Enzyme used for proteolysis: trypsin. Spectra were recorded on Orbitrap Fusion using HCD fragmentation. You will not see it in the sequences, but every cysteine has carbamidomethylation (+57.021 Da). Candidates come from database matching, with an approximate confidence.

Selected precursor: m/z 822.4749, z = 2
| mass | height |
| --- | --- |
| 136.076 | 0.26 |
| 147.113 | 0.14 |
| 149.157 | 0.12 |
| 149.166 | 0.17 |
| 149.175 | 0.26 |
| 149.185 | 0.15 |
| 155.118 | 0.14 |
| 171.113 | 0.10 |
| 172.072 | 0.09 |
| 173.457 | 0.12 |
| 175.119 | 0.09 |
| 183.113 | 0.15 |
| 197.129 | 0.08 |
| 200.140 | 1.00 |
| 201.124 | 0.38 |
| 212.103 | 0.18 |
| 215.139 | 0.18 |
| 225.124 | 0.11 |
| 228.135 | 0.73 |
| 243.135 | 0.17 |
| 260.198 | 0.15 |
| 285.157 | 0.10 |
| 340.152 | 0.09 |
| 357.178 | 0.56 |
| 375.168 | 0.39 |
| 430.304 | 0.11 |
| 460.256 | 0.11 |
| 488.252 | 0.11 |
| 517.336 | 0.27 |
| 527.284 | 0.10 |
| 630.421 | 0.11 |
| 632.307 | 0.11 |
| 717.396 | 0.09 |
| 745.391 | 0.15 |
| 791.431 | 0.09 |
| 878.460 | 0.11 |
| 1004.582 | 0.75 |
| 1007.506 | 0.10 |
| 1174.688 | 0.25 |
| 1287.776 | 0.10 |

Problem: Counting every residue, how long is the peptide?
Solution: Its length is 15 residues.

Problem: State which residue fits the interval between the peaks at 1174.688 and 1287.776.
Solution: A residue mass of 113.084, that of leucine or isoleucine (L/I), matches the observed gap of 113.088.

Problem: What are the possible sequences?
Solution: NIEIGLPNYISGILK - high, 99%

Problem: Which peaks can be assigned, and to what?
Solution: y1 (147.113) | y2 (260.198) | y4 (430.304) | y5 (517.336) | y6 (630.421) | y9 (1004.582) | y11 (1174.688) | y12 (1287.776) | b2 (228.135) | b3 (357.178) | b5 (527.284) | b3-NH3 (340.152) | a2 (200.140) | int. IG (171.113) | int. IS-H2O (183.113) | int. IS (201.124) | int. PN (212.103) | int. IE-CO (215.139) | int. IE-H2O (225.124) | int. IE (243.135) | int. PNY (375.168) | int. LPNY (488.252) | int. PNYISG (632.307) | imm(Y) (136.076)